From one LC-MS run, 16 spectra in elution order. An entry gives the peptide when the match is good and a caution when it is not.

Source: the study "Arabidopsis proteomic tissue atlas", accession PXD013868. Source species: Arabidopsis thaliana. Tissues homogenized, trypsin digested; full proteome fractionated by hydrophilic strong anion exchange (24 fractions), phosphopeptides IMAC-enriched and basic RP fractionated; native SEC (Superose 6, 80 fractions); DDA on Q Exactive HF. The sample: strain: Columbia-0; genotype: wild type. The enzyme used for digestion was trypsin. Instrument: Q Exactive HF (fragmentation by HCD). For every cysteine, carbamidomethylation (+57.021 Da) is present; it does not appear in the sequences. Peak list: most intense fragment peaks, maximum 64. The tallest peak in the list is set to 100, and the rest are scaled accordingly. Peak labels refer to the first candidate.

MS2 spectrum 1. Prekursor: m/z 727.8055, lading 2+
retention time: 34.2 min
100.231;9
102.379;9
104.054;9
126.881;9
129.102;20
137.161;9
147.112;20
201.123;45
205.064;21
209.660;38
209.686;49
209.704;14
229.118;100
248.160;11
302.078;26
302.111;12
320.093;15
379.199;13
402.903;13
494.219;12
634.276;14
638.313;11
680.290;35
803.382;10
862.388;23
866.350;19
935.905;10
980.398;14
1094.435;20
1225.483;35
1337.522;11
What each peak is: y1+ +K 147.112 | y2+ +T 248.160 | y3+ +M 379.199 | y4+ +D 494.219 | y6+ +GE 680.290 | y8+ +GE 866.350 | y9+ +N 980.398 | y10+ +N 1094.435 | y11+ +M 1225.483 | b2+ +VE 229.118 | y1-H2O+ 129.102 | a2+ 201.123 | immonium M 104.054
Likeliest peptide: VEMNNGEGEDMTK isolated at M+1 - secure
PTMs: none | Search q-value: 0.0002 | Neutral mass: 1453.596 Da (M+1 peak) | Residues the ladder does not order: V1-E2, G6-E7, G8-E9

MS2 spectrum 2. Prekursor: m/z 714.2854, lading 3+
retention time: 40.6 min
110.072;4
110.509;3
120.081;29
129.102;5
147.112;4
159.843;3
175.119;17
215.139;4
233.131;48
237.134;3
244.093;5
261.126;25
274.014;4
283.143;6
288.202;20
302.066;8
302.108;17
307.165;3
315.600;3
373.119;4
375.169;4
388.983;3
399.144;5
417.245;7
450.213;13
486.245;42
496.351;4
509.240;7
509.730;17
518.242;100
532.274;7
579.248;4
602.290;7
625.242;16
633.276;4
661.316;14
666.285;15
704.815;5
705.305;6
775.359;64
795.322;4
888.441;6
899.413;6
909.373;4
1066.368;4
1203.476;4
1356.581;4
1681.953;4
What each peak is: y1+ +R 175.119 | y4+ +AGM[+15.9949] 450.213 | y5+ +E 579.248 | y6+ +S 666.285 | y7+ +E 795.322 | y8+ +N 909.373 | b3+ +TCH 399.144 | b5+ +PE 625.242 | y6-CH4SO+ 602.290 | b9-H2O+ 1066.368 | immonium H 110.072 | immonium F 120.081
Likeliest peptide: TCHPEPCDSFNESEAGM[+15.9949]R isolated at M+1 - probable
PTMs: oxidation on M17 | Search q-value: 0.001 | Neutral mass: 2139.834 Da (M+1 peak) | Residues the ladder does not order: T1-H3, P4-E5, P6-F10, A15-M17

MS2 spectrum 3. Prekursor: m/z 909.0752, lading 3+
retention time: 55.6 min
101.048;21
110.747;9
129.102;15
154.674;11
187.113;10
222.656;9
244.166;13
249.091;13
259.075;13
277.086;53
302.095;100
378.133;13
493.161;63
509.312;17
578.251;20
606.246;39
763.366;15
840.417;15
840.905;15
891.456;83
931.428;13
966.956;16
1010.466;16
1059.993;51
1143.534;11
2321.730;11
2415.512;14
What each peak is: y2+ +PK 244.166 | y11+ 1143.534 | y18++ 931.428 | y19++ +A 966.956 | y20++ +S 1010.466 | y21++ +V 1059.993 | b2+ +M[+15.9949]E 277.086 | b3+ +T 378.133 | b4+ +D 493.161 | b5+ +I 606.246 | y1-H2O+ 129.102 | b2-H2O+ 259.075 | a2+ 249.091 | a5+ 578.251
Likeliest peptide: M[+15.9949]ETDIVSASSTVSQEEHVSGDTSSPK isolated at M+1 - probable
PTMs: oxidation on M1 | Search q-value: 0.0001 | Neutral mass: 2724.204 Da (M+1 peak) | Residues the ladder does not order: M1-E2, S9-E15, E16-S24, P25-K26

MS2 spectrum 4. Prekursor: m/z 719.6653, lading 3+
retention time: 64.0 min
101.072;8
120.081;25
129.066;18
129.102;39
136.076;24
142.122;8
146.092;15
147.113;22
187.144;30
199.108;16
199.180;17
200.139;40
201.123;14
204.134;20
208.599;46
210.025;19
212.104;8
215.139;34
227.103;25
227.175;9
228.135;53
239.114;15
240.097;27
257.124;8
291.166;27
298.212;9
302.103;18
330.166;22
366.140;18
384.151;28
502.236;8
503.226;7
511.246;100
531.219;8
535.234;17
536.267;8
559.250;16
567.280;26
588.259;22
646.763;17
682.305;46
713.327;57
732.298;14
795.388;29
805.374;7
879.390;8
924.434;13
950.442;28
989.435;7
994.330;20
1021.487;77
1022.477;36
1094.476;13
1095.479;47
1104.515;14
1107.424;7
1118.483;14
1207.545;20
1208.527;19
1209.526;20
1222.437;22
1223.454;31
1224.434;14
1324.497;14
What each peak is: y1+ +K 147.113 | y2+ +G 204.134 | y3+ +S 291.166 | y5+ +FE 567.280 | y6+ +D 682.305 | y7+ +L 795.388 | y8+ +E 924.434 | y9+ +P 1021.487 | y9++ 511.246 | y11+ +GE 1207.545 | y18++ 950.442 | b2+ +QQ 257.124 | y1-H2O+ 129.102 | y9-H2O++ 502.236 | b2-H2O+ 239.114 | b2-NH3+ 240.097 | b4-NH3+ 384.151 | b5-NH3+ 531.219 | b7-H2O+ 732.298 | b10-NH3+ 989.435 | b11-NH3+ 1118.483 | b11-H2O++ 559.250 | a1+ 101.072 | precursor-H2O+++ 713.327 | internal AG 129.066 | internal EP-CO 199.108 | internal KA 200.139 | internal EP 227.103 | immonium F 120.081
Likeliest peptide: QQSGFSDKAGEPELDFESGK isolated at M+1 - secure
PTMs: none | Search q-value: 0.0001 | Neutral mass: 2155.974 Da (M+1 peak) | Residues the ladder does not order: S3-A9, G10-E11, F16-E17

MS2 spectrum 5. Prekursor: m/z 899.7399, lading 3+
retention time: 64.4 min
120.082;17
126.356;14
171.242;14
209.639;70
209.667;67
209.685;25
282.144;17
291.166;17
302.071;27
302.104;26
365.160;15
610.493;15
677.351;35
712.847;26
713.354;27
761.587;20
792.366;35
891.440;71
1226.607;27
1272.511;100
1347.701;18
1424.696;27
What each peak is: y3+ +GSK 291.166 | y7+ 677.351 | y8+ +D 792.366 | y9+ +V 891.440 | y12+ +TSF 1226.607 | y14+ +PT 1424.696 | y14++ 712.847 | b11+ 1272.511 | immonium F 120.082 | y14++ M+1 713.354
Likeliest peptide: TSNNHLEM[+15.9949]EAEPTTSFVDGTVEGSK isolated at M+1 - probable
PTMs: oxidation on M8 | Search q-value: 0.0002 | Neutral mass: 2696.198 Da (M+1 peak) | Residues the ladder does not order: T1-E11, P12-T13, T14-F16, G19-E22, G23-K25

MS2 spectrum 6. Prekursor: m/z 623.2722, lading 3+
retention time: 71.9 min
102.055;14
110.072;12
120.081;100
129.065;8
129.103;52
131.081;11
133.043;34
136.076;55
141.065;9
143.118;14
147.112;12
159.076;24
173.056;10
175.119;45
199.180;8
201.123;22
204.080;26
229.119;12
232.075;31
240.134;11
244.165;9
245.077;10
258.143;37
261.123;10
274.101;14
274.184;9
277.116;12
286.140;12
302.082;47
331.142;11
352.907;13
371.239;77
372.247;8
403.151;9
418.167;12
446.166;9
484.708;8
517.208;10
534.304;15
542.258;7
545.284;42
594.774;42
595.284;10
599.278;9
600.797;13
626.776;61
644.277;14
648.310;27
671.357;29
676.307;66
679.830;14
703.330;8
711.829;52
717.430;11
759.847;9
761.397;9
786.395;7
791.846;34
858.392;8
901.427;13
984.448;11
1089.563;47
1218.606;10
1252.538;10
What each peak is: y1+ +R 175.119 | y2+ +V 274.184 | y3+ +P 371.239 | y4+ +Y 534.304 | y5+ +H 671.357 | y6+ +D 786.395 | y7+ +D 901.427 | y10+ +GFM[+15.9949] 1252.538 | y10++ 626.776 | y11++ +V 676.307 | y12++ +A 711.829 | y13++ +C 791.846 | b2+ +N[+0.9840]G 173.056 | b3+ +L 286.140 | b4+ +C 446.166 | b5+ +A 517.208 | y8-CH4SO+ 984.448 | y10-CH4SO++ 594.774 | y12-CH4SO++ 679.830 | y13-CH4SO++ 759.847 | a3+ 258.143 | internal CA-CO 204.080 | internal CA 232.075 | internal YP 261.123 | internal GLC 331.142 | immonium H 110.072 | immonium F 120.081 | immonium C(cam) 133.043 | immonium Y 136.076
Likeliest peptide: N[+0.9840]GLCAVGFM[+15.9949]DDHYPVR - secure
PTMs: deamidation on N1 and oxidation on M9 | Precursor mass error: -4.4 ppm | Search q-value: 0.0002 | Neutral mass: 1866.795 Da | Residues the ladder does not order: N1-G2, G7-M9

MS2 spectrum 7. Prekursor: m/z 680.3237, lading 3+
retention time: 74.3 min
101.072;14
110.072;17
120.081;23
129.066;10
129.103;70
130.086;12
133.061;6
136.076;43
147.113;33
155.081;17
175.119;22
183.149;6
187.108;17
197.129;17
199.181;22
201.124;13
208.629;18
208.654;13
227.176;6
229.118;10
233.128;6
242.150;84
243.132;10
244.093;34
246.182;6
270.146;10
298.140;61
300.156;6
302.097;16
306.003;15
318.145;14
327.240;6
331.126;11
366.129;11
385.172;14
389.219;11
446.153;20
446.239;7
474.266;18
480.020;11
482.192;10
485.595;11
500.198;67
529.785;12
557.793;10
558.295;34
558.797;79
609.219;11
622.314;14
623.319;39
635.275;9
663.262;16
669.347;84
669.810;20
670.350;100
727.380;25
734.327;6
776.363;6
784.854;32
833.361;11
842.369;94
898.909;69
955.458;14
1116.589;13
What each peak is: y1+ +K 147.113 | y2+ +V 246.182 | y4+ +NN 474.266 | y7+ +DED 833.361 | y11++ 669.810 | y12++ +E 734.327 | y13++ +T 784.854 | y14++ +D 842.369 | y15++ +L 898.909 | y16++ +L 955.458 | b2+ +GA 129.066 | b3+ +L 242.150 | y1-H2O+ 129.103 | y1-NH3+ 130.086 | a2+ 101.072 | immonium F 120.081
Likeliest peptide: GALLDTEFAMRDEDNNVK isolated at M+1 - secure
PTMs: none | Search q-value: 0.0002 | Neutral mass: 2037.949 Da (M+1 peak) | Residues the ladder does not order: G1-A2, F8-R11, D12-D14

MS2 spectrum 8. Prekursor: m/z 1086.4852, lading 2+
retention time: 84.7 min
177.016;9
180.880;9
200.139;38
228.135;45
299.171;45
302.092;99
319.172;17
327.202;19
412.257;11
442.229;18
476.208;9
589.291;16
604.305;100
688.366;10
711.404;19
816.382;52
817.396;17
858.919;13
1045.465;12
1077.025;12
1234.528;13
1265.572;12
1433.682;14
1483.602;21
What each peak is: y3+ +GSR 319.172 | y6+ +PST 604.305 | y8+ +PD 816.382 | y12+ 1234.528 | b2+ +NL 228.135 | b3+ +V 327.202 | b4+ +D 442.229 | b6+ +FV 688.366 | a2+ 200.139
Likeliest peptide: NLVDFVTM[+15.9949]ESSDPDPSTGSR isolated at M+2 - probable
PTMs: oxidation on M8 | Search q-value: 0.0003 | Neutral mass: 2170.956 Da (M+2 peak) | Residues the ladder does not order: N1-L2, F5-V6, T7-M8, E9-D12, P13-D14, P15-T17, G18-R20

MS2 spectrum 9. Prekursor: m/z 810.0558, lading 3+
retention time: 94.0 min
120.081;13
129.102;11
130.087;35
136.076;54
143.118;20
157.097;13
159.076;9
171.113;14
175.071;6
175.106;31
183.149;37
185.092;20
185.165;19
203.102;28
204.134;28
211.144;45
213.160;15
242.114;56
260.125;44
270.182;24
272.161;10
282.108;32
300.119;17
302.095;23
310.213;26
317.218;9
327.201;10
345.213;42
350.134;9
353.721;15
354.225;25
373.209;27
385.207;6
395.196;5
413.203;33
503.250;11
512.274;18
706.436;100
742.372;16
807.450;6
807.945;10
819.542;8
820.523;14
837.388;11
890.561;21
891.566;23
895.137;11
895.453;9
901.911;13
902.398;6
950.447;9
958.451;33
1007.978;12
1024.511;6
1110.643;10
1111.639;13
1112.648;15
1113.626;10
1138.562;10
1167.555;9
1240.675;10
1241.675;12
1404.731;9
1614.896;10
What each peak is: y2+ +GK 204.134 | y3+ +I 317.218 | y10+ 1024.511 | y11+ +N 1138.562 | y15++ 837.388 | y16++ +E 901.911 | y17++ +I 958.451 | y18++ +V 1007.978 | y20+++ +PL 742.372 | b3+ +DSP 300.119 | b4+ +L 413.203 | b5+ +V 512.274 | y1-H2O+ 129.102 | y1-NH3+ 130.087 | b3-H2O+ 282.108 | b4-H2O+ 395.196 | a2+ 175.071 | a4+ 385.207 | internal PLV 310.213 | immonium F 120.081
Likeliest peptide: DSPLVIECLDFNGNGNHDLIGK isolated at M+1 - probable
PTMs: only the fixed ones | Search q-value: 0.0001 | Neutral mass: 2427.146 Da (M+1 peak) | Residues the ladder does not order: D1-S2, C8-F11, G13-L19, G21-K22

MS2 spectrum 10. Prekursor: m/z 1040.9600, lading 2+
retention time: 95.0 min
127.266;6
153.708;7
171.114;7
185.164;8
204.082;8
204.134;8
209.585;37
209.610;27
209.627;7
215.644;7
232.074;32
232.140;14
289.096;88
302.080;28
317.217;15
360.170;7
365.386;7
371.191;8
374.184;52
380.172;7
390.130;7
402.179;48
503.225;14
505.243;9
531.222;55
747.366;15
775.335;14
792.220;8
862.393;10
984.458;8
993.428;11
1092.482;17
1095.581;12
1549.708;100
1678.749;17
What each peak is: y2+ +GR 232.140 | y5+ +GTD 505.243 | y7+ +LE 747.366 | y8+ +D 862.393 | y9+ +M 993.428 | y10+ +V 1092.482 | y14+ 1549.708 | y15+ +E 1678.749 | b2+ +CA 232.074 | b3+ +G 289.096 | b4+ +I 402.179 | b5+ +E 531.222 | a2+ 204.082 | a4+ 374.184 | a5+ 503.225 | internal GI 171.114 | internal AGIE 371.191
Likeliest peptide: CAGIEPCTVVMDLEGTDGR isolated at M+1 - secure
PTMs: only the fixed ones | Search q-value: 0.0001 | Neutral mass: 2079.905 Da (M+1 peak) | Residues the ladder does not order: C1-A2, P6-V9, L13-E14, G15-D17, G18-R19

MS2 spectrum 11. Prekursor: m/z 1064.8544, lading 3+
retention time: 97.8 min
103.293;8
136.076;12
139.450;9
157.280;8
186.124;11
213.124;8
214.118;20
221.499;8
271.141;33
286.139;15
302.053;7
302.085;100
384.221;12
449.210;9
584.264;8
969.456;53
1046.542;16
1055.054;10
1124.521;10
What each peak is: y18++ 969.456 | y20++ +YF 1124.521 | b2+ +NV 214.118 | b3+ +G 271.141 | b4+ +I 384.221 | a2+ 186.124 | immonium Y 136.076
Likeliest peptide: NVGILAM[+15.9949]DIYFPPTCVQQEALEAHDGASK isolated at M+2 - uncertain
Neutral mass: 3191.541 Da (M+2 peak)

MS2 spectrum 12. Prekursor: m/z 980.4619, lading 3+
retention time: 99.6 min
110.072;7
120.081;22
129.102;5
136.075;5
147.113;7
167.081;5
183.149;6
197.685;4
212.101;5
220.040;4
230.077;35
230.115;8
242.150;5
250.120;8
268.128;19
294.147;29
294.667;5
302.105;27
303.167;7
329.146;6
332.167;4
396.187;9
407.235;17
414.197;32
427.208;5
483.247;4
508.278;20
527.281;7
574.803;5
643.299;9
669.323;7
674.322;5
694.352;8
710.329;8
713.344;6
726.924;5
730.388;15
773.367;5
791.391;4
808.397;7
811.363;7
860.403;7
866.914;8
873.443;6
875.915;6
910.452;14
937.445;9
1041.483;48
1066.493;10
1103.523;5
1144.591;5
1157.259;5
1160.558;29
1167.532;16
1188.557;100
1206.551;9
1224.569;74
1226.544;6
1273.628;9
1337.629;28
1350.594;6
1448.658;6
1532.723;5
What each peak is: y1+ +K 147.113 | y2+ +M[+15.9949] 294.147 | y3+ +L 407.235 | y4+ +T 508.278 | y5+ +W 694.352 | y6+ +N 808.397 | y7+ +E 937.445 | y8+ +E 1066.493 | y9+ +T 1167.532 | y10+ +G 1224.569 | y11+ +L 1337.629 | y11++ 669.323 | y15++ 875.915 | b2+ +DN 230.077 | b3+ +V 329.146 | b6+ +PFH 710.329 | b7+ +T 811.363 | b8+ +V 910.452 | b9+ +M 1041.483 | b10+ +F 1188.557 | b11++ +P 643.299 | y1-H2O+ 129.102 | y6-NH3+ 791.391 | y6-NH3++ 396.187 | y7-CH4SO+ 873.443 | y10-H2O+ 1206.551 | y12-NH3+ 1448.658 | y15-H2O++ 866.914 | a10+ 1160.558 | internal TQ-H2O 212.101 | internal TQ 230.115 | internal QL 242.150 | internal TVM 332.167 | internal PSTQ 414.197 | internal PSTQL 527.281 | internal PFHTVM 713.344 | immonium H 110.072 | immonium F 120.081
Likeliest peptide: DNVPFHTVMFPSTQLGTEENWTLM[+15.9949]K isolated at M+1 - secure
PTMs: oxidation on M24 | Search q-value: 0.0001 | Neutral mass: 2938.364 Da (M+1 peak) | Residues the ladder does not order: D1-N2, P4-H6, S12-Q14

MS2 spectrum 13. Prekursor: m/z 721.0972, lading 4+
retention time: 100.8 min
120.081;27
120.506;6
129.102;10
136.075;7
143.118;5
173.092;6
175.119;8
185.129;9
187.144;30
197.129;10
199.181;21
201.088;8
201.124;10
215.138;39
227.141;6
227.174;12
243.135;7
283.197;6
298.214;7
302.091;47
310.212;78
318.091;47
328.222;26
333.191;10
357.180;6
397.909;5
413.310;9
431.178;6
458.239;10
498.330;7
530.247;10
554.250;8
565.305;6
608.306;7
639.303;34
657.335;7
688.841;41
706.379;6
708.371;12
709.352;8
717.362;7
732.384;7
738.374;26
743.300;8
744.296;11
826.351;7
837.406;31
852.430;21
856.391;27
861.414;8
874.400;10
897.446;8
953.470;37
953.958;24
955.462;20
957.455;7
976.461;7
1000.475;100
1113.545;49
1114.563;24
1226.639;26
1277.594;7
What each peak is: y6+ 732.384 | y7+ +E 861.414 | y8+ +D 976.461 | y9++ +M 554.250 | y11+ +GI 1277.594 | y11++ 639.303 | y12++ +V 688.841 | y13++ +V 738.374 | y15++ +DL 852.430 | y17++ +SD 953.470 | b2+ +EA 201.088 | b8+ 874.400 | y1-H2O+ 129.102 | y2-NH3+ 227.141 | y13-CH4SO++ 706.379 | b7-H2O+ 743.300 | b7-NH3+ 744.296 | b8-H2O+ 856.391 | b9-H2O+ 955.462 | b19-H2O++ 1000.475 | a2+ 173.092 | internal SDDL 431.178
Likeliest peptide: EAMDKGELVSDDLVVGIMDEAM[+15.9949]NRPK isolated at M+3 - probable
PTMs: oxidation on M22 | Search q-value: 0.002 | Neutral mass: 2880.360 Da (M+3 peak) | Residues the ladder does not order: E1-A2, M3-L8, S10-D11, D12-L13, G16-I17, A21-K26

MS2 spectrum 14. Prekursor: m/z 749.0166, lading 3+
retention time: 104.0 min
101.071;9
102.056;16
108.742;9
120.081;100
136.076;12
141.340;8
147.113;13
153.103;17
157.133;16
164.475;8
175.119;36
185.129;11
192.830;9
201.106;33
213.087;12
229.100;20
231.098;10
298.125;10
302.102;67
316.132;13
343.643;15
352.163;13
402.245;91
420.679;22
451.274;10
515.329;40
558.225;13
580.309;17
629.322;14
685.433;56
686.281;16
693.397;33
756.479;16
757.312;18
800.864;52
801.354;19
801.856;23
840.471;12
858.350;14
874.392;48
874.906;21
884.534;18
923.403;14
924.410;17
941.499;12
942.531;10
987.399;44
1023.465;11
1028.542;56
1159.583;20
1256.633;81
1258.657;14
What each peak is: y1+ +R 175.119 | y3+ +YI 451.274 | y4+ +E 580.309 | y5+ +L 693.397 | y6+ +F 840.471 | y7+ +T 941.499 | y8+ +S 1028.542 | y9+ +M 1159.583 | y10+ +P 1256.633 | b4+ 558.225 | b5+ +Q 686.281 | b5++ 343.643 | b6+ +A 757.312 | b7+ +T 858.350 | b8+ +E 987.399 | b7-H2O++ 420.679 | b8-CH4SO+ 923.403 | internal PM-CO 201.106 | internal TE-H2O 213.087 | internal PM 229.100 | internal TE 231.098 | internal PMS 316.132 | immonium Q 101.071 | immonium E 102.056 | immonium F 120.081 | immonium Y 136.076 | b8-CH4SO+ M+1 924.410
Likeliest peptide: HM[+15.9949]LCQATEPMSTFLEYIR isolated at M+2 - secure
PTMs: oxidation on M2 | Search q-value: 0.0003 | Neutral mass: 2244.028 Da (M+2 peak) | Residues the ladder does not order: H1-C4, Y16-I17

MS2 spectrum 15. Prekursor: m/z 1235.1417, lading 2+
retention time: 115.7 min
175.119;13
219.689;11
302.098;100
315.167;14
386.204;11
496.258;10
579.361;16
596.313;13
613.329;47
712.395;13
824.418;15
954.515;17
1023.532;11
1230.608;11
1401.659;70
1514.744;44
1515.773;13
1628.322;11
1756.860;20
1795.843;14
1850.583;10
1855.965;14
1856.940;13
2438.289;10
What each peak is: y1+ +R 175.119 | y4+ +YLK 579.361 | y12+ 1401.659 | y13+ +L 1514.744 | y15+ +EI 1756.860 | y16+ +V 1855.965 | b3+ +NTV 315.167 | b4+ +A 386.204 | b6+ +QV 613.329 | b7+ +V 712.395 | b9+ +EI 954.515 | b5-H2O+ 496.258 | b6-NH3+ 596.313 | b8-NH3+ 824.418 | internal GDE 302.098
Likeliest peptide: NTVAQVVEILGDEYTAADYLKR isolated at M+1 - probable
PTMs: none | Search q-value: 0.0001 | Neutral mass: 2468.269 Da (M+1 peak) | Residues the ladder does not order: N1-V3, Q5-V6, E8-I9, G11-D18, Y19-K21

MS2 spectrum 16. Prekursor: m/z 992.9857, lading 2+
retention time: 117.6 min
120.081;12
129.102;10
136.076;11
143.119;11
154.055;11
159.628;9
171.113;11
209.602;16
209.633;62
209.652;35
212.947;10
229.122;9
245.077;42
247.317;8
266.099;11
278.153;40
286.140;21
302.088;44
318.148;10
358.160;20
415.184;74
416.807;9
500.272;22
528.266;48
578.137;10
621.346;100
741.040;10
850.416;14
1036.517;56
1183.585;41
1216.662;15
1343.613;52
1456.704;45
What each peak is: y2+ +MK 278.153 | y5+ +PFV 621.346 | y7+ +ND 850.416 | y9+ +SV 1036.517 | y10+ +F 1183.585 | y11+ +C 1343.613 | y12+ +I 1456.704 | b2+ +GI 171.113 | b3+ +D 286.140 | b4+ +E 415.184 | b5+ +I 528.266 | y1-H2O+ 129.102 | a2+ 143.119 | a5+ 500.272 | internal DE 245.077 | internal IDE 358.160 | immonium F 120.081
Likeliest peptide: GIDEIICFSVNDPFVMK isolated at M+1 - secure
PTMs: only the fixed ones | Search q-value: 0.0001 | Neutral mass: 1983.957 Da (M+1 peak) | Residues the ladder does not order: G1-I2, S9-V10, N11-D12, P13-V15, M16-K17